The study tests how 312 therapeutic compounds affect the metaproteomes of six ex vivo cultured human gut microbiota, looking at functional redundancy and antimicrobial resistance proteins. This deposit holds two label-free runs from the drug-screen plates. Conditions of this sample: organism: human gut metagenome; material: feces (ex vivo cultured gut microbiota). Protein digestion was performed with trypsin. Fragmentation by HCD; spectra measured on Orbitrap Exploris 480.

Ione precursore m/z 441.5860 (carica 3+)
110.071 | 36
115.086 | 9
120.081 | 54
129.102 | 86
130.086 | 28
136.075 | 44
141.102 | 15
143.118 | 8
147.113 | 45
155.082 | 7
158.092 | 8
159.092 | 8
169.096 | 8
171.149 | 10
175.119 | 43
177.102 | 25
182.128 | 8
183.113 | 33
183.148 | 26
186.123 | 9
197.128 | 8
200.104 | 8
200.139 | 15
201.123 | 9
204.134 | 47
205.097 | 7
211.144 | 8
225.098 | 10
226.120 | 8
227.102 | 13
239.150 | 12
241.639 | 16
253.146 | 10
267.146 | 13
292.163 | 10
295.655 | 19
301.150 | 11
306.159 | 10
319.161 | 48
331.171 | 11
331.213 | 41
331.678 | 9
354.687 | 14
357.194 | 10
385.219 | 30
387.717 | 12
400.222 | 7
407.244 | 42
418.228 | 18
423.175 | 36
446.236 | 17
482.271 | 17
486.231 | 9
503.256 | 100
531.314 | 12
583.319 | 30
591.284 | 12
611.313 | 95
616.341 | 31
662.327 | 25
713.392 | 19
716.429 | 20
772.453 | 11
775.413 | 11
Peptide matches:
1. QVVSHGAILVN[Deamidated]GK (prob. 99%)
Modified residues: deamidation on N11
Formula: C58H99N17O18
Precursor error: +0.6 ppm
Backbone bonds with an ion: 6 of 12
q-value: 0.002
Residues the ladder does not order: Q1-H5, G6-I8
Ion assignments:
110.071 | 36 imm(H)
115.086 | 9 ?
120.081 | 54 ?
129.102 | 86 y1-H2O
130.086 | 28 y1-NH3
136.075 | 44 ?
141.102 | 15 ?
143.118 | 8 ?
147.113 | 45 y1
155.082 | 7 ?
158.092 | 8 ?
159.092 | 8 ?
169.096 | 8 ?
171.149 | 10 ?
175.119 | 43 ?
177.102 | 25 ?
182.128 | 8 ?
183.113 | 33 ?
183.148 | 26 ?
186.123 | 9 y2-H2O
197.128 | 8 ?
200.104 | 8 ?
200.139 | 15 a2
201.123 | 9 ?
204.134 | 47 y2
205.097 | 7 ?
211.144 | 8 ?
225.098 | 10 ?
226.120 | 8 ?
227.102 | 13 ?
239.150 | 12 ?
241.639 | 16 ?
253.146 | 10 ?
267.146 | 13 b5-H2O^2
292.163 | 10 ?
295.655 | 19 b6-H2O^2
301.150 | 11 y3-H2O
306.159 | 10 ?
319.161 | 48 y3
331.171 | 11 b7-H2O^2
331.213 | 41 ?
331.678 | 9 ?
354.687 | 14 ?
357.194 | 10 ?
385.219 | 30 ?
387.717 | 12 b8-H2O^2
400.222 | 7 ?
407.244 | 42 ?
418.228 | 18 y4
423.175 | 36 ?
446.236 | 17 ?
482.271 | 17 ?
486.231 | 9 ?
503.256 | 100 ?
531.314 | 12 y5
583.319 | 30 ?
591.284 | 12 b6-NH3
611.313 | 95 ?
616.341 | 31 ?
662.327 | 25 b7-NH3
713.392 | 19 ?
716.429 | 20 ?
772.453 | 11 y8
775.413 | 11 b8-NH3